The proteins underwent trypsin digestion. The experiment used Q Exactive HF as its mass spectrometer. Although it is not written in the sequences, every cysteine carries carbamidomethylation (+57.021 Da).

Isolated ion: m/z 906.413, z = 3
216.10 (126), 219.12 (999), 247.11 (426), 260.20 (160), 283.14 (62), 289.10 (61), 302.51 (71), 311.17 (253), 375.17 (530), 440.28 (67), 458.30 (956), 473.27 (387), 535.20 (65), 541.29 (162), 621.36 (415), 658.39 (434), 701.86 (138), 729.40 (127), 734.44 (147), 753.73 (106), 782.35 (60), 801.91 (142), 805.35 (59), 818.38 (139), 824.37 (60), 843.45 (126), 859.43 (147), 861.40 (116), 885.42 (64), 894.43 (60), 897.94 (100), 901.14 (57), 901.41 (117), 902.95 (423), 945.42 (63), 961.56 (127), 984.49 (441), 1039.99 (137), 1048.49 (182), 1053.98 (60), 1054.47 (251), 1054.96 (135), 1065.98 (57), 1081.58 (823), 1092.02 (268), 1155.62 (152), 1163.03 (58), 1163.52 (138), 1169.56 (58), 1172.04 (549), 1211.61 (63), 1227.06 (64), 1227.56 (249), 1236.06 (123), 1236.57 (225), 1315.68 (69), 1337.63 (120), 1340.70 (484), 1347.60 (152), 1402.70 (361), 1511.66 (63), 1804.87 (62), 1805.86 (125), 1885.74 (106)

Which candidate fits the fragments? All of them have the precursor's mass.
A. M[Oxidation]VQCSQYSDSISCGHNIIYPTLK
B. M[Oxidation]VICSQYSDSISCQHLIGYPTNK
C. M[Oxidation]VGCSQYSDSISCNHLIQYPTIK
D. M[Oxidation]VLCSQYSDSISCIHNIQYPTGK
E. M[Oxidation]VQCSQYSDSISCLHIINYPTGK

A
The b and y ion matches total 19 for A, 2 for B, 5 for C, 2 for D and 14 for E.

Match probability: 99%
Explained peaks:
| m/z | ion |
|---|---|
| 216.10 | int SQ |
| 219.12 | a2 |
| 247.11 | b2 |
| 260.20 | y2 |
| 289.10 | int QC |
| 311.17 | b3-CH4SO |
| 375.17 | b3 |
| 440.28 | y4-H2O |
| 458.30 | y4 |
| 535.20 | b4 |
| 621.36 | y5 |
| 701.86 | y12^2 |
| 734.44 | y6 |
| 801.91 | y14^2 |
| 859.43 | y15^2 |
| 894.43 | y16-NH3^2 |
| 902.95 | y16^2 |
| 961.56 | y8 |
| 984.49 | y17^2 |
| 1039.99 | y18-NH3^2 |
| 1092.02 | y19^2 |
| 1163.03 | y20-H2O^2 |
| 1163.52 | y20-NH3^2 |
| 1172.04 | y20^2 |
| 1227.06 | y21-H2O^2 |
| 1227.56 | y21-NH3^2 |
| 1236.06 | y21^2 |
| 1315.68 | y11 |
| 1402.70 | y12 |
| 1804.87 | y16 |